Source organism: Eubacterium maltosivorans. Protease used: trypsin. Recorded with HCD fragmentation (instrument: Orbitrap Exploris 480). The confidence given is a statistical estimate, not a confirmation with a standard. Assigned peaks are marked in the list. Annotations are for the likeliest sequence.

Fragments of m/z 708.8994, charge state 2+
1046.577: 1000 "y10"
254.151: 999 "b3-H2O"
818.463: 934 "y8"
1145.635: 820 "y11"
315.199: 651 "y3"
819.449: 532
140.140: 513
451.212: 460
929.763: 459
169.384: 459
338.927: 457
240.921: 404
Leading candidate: ATVVDITTSITPAK
Estimated probability: 90%
Mods: none; Monoisotopic mass: 1415.7872 Da; Mass error: -2.1 ppm; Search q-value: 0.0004; From protein: Propanediol dehydratase large subunit PduC (pduC, A0A4P9C890); Species: Eubacterium maltosivorans; Measured neutral mass: 1415.784 Da; Order not fixed by the main ion series: A1-V3, D5-I6, T7-T11, P12-K14